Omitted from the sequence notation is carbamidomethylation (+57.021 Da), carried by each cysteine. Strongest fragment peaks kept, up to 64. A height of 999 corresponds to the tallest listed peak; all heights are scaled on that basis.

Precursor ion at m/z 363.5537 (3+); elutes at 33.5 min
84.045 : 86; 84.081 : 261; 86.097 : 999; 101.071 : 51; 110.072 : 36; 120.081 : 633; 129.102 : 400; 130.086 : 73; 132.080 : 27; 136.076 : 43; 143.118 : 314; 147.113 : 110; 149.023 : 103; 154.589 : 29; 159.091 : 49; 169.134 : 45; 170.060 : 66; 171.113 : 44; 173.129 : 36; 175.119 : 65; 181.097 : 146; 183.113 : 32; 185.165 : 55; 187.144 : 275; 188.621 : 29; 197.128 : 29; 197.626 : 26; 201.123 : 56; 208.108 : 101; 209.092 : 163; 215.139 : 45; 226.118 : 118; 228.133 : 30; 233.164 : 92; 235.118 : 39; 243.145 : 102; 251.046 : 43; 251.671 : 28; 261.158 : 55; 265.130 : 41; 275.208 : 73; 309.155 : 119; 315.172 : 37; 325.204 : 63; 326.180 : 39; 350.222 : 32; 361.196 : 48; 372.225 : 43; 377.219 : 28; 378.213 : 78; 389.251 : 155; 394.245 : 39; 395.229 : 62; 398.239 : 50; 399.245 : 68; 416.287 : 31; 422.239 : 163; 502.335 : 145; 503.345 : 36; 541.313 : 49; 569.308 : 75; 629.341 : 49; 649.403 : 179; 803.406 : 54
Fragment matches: 147.113 y1 | 275.208 y2 | 389.251 y3 | 502.335 y4 | 251.671 y4(2+) | 649.403 y5 | 325.204 y5(2+) | 226.118 b2 | 129.102 y1-H2O | 130.086 y1-NH3 | 372.225 y3-NH3 | 208.108 b2-H2O | 209.092 b2-NH3 | 309.155 b3-H2O | 422.239 b4-H2O | 569.308 b5-H2O | 101.071 a1 | 187.144 internal-TI-CO | 197.128 internal-TI-H2O | 215.139 internal-TI | 228.133 internal-LN | 233.164 internal-IF-CO | 243.145 internal-NK | 261.158 internal-IF | 84.045 imm. Q-NH3 | 84.081 imm. K-NH3 | 86.097 imm. L/I | 120.081 imm. F
Top hit: QPTIFLNKK, probability 99%
Formula: C51H85N13O13
Calculated monoisotopic mass: 1087.6390 Da
Matched intensity: 70%
Bond coverage: 6 of 8
Organism: Dreissena polymorpha

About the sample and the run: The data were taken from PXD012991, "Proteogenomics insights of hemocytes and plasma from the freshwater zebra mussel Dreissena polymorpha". The biological source of the sample is Dreissena polymorpha. For digestion, trypsin was used. MS used: Q Exactive.